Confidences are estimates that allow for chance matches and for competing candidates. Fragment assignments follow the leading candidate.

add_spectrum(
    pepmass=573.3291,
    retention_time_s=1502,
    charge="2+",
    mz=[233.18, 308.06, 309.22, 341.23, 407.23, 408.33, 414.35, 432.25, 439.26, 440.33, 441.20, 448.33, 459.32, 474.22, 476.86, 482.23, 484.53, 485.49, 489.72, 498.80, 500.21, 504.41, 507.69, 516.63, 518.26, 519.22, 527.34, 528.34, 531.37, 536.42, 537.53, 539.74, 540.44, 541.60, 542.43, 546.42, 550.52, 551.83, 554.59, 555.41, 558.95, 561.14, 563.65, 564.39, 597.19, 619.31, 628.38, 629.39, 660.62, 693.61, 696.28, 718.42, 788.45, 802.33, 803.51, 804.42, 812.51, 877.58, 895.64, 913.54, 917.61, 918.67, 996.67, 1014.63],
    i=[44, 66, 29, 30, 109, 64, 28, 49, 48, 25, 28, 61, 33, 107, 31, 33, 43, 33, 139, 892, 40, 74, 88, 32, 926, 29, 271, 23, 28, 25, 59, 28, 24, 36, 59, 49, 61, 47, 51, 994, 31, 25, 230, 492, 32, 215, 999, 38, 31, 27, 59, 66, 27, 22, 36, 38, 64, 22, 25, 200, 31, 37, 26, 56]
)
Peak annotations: y2 = 233.18, y5 = 518.26, y6 = 619.31, y8 = 803.51, b4 = 414.35, b5 = 527.34, b6 = 628.38, b8 = 812.51, b8^2+ = 407.23, b9 = 913.54, b10 = 1014.63, b10^2+ = 507.69, y5-H2O = 500.21, b10-H2O^2+ = 498.80, precursor-H2O^2+ = 564.39, y5 isotope = 519.22, b5 isotope = 528.34, b6 isotope = 629.39
ID: RVSALTPSTTL - 99%
PTMs: none
Molecular formula: C49H88N14O17
Theoretical neutral mass: 1144.6452 Da
Cleavages seen: 7 of 10
From protein: Aspartate aminotransferase (aspB, P53001)
Location: 6-16
Observed mass: 1144.644 Da
Peptide ends: one end was not made by the enzyme
Order taken from the database: R1-S3, P7-S8

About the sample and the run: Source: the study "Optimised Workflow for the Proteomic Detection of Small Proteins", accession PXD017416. Sample origin: Bacillus subtilis subsp. subtilis str. 168. The digesting enzyme was trypsin. The spectra were recorded with CID fragmentation. Fragment masses are of low resolution, good to about 0.5 m/z.